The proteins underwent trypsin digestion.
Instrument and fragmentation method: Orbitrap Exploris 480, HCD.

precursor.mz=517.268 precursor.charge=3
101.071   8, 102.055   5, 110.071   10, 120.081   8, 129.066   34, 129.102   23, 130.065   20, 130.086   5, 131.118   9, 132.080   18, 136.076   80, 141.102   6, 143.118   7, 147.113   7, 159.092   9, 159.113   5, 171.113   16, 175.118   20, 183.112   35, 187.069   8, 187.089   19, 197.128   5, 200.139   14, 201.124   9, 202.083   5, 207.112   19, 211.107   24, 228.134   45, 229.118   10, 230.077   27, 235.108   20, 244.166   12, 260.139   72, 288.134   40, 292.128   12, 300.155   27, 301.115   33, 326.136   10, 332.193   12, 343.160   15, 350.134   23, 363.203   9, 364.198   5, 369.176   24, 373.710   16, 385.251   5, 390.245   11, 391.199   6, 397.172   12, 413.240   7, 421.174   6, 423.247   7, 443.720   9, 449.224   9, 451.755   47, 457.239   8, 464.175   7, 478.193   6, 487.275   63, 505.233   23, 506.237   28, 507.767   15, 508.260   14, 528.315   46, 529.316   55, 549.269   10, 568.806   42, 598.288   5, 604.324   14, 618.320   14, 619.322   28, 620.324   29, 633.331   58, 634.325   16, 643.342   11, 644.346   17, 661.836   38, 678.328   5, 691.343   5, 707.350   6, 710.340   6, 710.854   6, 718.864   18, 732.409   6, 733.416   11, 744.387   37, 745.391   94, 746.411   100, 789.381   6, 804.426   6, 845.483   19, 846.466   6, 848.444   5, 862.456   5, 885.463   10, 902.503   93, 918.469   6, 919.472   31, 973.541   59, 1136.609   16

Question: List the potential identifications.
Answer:
1. LNDAYAGVIDQSKR, 99%

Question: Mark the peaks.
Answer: 175.118: y1, 390.245: y3, 633.331: y5, 746.411: y6, 373.710: y6²⁺, 845.483: y7, 423.247: y7²⁺, 902.503: y8, 451.755: y8²⁺, 973.541: y9, 487.275: y9²⁺, 1136.609: y10, 568.806: y10²⁺, 604.324: y11²⁺, 661.836: y12²⁺, 718.864: y13²⁺, 228.134: b2, 343.160: b3, 710.340: y13-NH3²⁺, 211.107: b2-NH3, 326.136: b3-NH3, 397.172: b4-NH3, 200.139: a2, 129.066: int AG, 187.069: int DA, 201.124: int ID-CO, 202.083: int ND-CO, 207.112: int AY-CO, 229.118: int ID, 230.077: int ND, 235.108: int AY, 292.128: int YAG, 301.115: int NDA, 350.134: int DAY, 391.199: int YAGV, 421.174: int DAYA, 464.175: int NDAY, 101.071: imm Q, 136.076: imm Y
Probably co-isolated: IGEIIGGSER [z=2] - 171.113: b2, 300.155: b3, 413.240: b4, 505.233: y5, 618.320: y6